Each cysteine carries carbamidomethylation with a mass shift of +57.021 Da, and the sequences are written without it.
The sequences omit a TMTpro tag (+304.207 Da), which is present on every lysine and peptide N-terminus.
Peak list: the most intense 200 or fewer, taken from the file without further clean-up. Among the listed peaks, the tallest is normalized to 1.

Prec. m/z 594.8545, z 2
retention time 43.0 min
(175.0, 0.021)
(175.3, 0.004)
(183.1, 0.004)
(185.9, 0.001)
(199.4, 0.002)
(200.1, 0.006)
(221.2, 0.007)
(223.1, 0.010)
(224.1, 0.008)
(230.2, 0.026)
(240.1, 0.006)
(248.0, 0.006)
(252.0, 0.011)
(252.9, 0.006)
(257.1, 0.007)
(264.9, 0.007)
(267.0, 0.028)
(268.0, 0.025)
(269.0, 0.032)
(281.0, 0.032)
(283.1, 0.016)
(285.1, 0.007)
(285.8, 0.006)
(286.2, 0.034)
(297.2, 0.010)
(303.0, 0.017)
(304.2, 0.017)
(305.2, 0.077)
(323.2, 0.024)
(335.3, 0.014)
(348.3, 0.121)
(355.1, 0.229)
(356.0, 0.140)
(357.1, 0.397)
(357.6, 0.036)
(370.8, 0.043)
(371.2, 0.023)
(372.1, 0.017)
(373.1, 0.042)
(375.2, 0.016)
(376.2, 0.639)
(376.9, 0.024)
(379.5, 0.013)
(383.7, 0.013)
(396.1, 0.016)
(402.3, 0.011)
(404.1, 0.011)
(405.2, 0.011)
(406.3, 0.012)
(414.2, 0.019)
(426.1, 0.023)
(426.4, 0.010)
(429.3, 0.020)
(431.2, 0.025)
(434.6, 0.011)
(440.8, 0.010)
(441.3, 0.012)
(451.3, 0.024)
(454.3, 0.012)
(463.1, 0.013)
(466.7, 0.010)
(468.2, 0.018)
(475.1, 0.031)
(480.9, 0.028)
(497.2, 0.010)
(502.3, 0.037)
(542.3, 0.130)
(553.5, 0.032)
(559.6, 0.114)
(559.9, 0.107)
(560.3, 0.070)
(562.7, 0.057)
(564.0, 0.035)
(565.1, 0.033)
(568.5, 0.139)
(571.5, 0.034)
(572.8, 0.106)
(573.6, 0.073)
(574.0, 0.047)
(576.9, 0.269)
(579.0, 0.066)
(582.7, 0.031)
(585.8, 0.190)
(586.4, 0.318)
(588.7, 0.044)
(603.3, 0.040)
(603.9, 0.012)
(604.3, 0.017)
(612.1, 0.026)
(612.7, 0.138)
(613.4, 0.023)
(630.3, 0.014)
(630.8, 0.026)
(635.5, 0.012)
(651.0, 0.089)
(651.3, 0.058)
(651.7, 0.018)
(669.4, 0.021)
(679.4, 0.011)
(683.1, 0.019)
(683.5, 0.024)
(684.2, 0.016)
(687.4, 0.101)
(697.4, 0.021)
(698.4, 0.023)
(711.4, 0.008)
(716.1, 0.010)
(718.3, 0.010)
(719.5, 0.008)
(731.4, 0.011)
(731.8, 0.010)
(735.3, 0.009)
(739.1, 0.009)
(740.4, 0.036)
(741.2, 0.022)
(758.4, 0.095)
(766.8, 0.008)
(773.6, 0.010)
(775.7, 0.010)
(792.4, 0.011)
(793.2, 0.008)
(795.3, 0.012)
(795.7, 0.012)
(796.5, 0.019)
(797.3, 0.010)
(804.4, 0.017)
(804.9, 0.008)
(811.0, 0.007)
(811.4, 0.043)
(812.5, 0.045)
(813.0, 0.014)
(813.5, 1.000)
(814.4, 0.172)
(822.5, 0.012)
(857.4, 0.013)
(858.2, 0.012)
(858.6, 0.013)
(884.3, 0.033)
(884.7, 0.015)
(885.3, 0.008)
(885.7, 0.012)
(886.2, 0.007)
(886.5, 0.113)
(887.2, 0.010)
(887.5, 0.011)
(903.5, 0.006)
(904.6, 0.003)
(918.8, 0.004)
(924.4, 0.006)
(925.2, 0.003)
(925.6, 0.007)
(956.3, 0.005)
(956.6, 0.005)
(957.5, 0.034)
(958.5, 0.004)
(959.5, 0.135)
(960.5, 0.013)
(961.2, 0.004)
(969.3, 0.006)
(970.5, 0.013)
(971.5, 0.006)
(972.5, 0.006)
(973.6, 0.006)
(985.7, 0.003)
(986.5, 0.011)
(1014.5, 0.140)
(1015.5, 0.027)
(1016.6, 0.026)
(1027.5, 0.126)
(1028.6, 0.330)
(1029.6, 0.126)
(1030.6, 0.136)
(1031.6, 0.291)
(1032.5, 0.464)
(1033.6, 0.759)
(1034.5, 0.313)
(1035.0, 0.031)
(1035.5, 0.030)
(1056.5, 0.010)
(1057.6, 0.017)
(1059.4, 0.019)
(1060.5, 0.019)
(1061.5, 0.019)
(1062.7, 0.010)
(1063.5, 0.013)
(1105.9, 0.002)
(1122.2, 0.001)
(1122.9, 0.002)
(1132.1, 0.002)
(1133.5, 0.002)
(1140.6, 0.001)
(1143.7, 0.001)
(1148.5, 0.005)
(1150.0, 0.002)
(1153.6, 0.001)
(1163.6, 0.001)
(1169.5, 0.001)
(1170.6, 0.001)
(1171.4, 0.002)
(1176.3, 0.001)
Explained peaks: 175.0 [y1] | 286.2 [y2-NH3] | 348.3 [a1] | 376.2 [b1] | 431.2 [y3] | 502.3 [y4] | 568.5 [b3-H2O] | 585.8 [p-H2O²⁺] | 603.3 [y5] | 669.4 [b4-H2O] | 687.4 [b4] | 698.4 [y6-H2O] | 740.4 [b5-H2O] | 758.4 [b5] | 813.5 [y7] | 814.4 [y7 M+1] | 886.5 [b6] | 1014.5 [b7] | 1015.5 [b7 M+1]
Plausible peptides:
* APLTAQQR: secure
PTMs: only the fixed ones | Theoretical neutral mass: 1187.6947 Da | Intensity explained: 29% | Bonds covered: 6 of 7 | Protein match: Carrier domain-containing protein (KY5_2298c, A0A291Q723) | Organism: Streptomyces formicae

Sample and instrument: The sample under study is from Streptomyces formicae. Protease for the digest: trypsin. Instrument = Orbitrap Eclipse; fragmentation = CID. Fragment m/z values are accurate only to about 0.5.